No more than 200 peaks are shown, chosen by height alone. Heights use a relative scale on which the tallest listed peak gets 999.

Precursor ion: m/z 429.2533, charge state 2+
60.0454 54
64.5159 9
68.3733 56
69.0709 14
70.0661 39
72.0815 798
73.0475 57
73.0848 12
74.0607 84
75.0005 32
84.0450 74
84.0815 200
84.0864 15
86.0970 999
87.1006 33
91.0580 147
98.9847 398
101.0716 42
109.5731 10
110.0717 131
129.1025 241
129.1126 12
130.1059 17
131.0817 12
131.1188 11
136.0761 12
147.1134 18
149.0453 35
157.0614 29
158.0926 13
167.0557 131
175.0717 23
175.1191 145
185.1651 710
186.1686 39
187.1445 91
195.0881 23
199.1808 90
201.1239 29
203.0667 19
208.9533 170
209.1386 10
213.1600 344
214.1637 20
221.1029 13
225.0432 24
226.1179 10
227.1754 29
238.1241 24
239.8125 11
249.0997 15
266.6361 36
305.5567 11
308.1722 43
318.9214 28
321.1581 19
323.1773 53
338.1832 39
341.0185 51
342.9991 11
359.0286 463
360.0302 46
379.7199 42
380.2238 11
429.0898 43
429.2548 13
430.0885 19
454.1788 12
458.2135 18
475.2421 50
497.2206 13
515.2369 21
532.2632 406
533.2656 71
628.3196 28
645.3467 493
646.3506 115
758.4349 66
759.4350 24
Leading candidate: VLLGHYR 99%
PTMs: none; Calculated monoisotopic mass: 856.4919 Da; Error: +0.1 ppm; Intensity explained: 63%; Backbone bonds with an ion: 6 of 6; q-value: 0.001
Peak annotations: immonium L/I (86.0970) | immonium V (72.0815) | a2+ (185.1651) | y5+ (645.3467) | y4+ (532.2632) | b2+ (213.1600) | y1+ (175.1191) | immonium H (110.0717) | y5+ 13C (646.3506) | int(LL-CO) (199.1808) | y4+ 13C (533.2656) | y6+ (758.4349) | y5++ (323.1773) | y3+ (475.2421) | int(LGH) (308.1722) | y6++ (379.7199) | y2+ (338.1832) | a2+ 13C (186.1686) | y4++ (266.6361) | immonium L/I 13C (87.1006) | int(LL) (227.1754) | y5-NH3+ (628.3196) | y6+ 13C (759.4350) | int(GH) (195.0881) | y4-NH3+ (515.2369) | b2+ 13C (214.1637) | y2-NH3+ (321.1581) | y3-NH3+ (458.2135) | prec++ (429.2548) | y1-NH3+ (158.0926) | immonium Y (136.0761) | immonium R (129.1126) | immonium V 13C (73.0848) | y6++ 13C (380.2238)

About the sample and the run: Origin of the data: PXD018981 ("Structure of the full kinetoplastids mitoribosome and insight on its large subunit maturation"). The study's record names Leishmania tarentolae and Trypanosoma cruzi cruzi. The peptides result from digestion with trypsin. The data come from Q Exactive.